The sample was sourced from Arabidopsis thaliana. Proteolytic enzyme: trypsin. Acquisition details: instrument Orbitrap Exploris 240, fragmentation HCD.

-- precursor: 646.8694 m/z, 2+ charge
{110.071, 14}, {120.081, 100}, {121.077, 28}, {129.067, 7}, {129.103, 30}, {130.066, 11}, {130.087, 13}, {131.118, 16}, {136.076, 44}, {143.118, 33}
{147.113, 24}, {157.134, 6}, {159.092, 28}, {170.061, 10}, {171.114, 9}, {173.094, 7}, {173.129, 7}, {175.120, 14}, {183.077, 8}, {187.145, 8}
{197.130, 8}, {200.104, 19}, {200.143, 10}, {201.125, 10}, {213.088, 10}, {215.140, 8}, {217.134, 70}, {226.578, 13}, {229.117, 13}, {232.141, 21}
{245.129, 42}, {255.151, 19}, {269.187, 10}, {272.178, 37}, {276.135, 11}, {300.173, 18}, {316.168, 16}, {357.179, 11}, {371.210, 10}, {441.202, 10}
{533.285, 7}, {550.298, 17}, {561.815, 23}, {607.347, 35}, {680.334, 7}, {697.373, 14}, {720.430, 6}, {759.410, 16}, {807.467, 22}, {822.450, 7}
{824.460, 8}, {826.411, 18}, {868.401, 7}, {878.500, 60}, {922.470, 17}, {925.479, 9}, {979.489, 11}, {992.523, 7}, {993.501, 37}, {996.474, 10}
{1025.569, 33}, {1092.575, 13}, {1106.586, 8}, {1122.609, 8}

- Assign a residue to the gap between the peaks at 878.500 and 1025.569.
  The interval measures 147.069 and matches phenylalanine (F), residue mass 147.068.

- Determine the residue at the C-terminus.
  K, lysine.

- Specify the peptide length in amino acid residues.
  12 residues.

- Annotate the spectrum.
  120.081 immonium F, 129.103 y1-H2O+, 130.087 y1-NH3+, 136.076 immonium Y, 143.118 a2+, 147.113 y1+, 171.114 b2+, 316.168 int(PFA), 561.815 y10++, 607.347 y5+, 720.430 y6+, 807.467 y7+, 878.500 y8+, 1025.569 y9+

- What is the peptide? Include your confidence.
  GIPFASLPSYLK
Certainty: near certain
Alternative assignments: none

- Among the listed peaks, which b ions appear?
  b2.